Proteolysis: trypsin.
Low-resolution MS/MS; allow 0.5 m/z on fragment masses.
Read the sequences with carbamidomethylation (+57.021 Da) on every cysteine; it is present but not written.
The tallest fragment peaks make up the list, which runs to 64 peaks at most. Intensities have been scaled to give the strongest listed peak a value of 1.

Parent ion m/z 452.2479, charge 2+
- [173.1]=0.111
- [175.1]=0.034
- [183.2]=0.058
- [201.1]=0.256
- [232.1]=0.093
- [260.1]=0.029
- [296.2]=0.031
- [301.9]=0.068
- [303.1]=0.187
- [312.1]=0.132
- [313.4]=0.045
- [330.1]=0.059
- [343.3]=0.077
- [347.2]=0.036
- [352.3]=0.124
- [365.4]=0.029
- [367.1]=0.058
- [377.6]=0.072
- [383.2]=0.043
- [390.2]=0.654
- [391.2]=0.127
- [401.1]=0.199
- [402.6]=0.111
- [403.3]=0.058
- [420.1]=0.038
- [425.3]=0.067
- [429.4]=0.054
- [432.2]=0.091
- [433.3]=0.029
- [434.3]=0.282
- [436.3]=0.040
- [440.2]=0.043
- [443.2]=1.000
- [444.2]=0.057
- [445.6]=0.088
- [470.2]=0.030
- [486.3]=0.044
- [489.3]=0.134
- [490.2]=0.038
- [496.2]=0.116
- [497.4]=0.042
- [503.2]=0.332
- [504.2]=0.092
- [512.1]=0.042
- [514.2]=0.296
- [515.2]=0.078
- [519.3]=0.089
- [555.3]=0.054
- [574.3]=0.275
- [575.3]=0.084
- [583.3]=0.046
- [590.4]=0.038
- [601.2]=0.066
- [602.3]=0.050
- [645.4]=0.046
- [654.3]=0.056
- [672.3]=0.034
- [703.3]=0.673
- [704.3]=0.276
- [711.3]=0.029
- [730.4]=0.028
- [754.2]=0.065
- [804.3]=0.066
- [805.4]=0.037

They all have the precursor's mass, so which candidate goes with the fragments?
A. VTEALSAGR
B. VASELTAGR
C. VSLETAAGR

A

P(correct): 99%
Annotated peaks: {"a2": 173.1, "y1": 175.1, "b2-H2O": 183.2, "b2": 201.1, "y2": 232.1, "y3": 303.1, "b3-H2O": 312.1, "b3": 330.1, "y7 2+": 352.3, "b4-H2O": 383.2, "y4": 390.2, "y4 iso1": 391.2, "b4": 401.1, "y8 2+": 402.6, "precursor-H2O 2+": 443.2, "b5-H2O": 496.2, "b5-H2O iso1": 497.4, "y5": 503.2, "y5 iso1": 504.2, "b5": 514.2, "b5 iso1": 515.2, "y6": 574.3, "y6 iso1": 575.3, "b6-H2O": 583.3, "b6": 601.2, "b7-H2O": 654.3, "b7": 672.3, "y7": 703.3, "y7 iso1": 704.3, "b8-H2O": 711.3, "y8": 804.3, "y8 iso1": 805.4}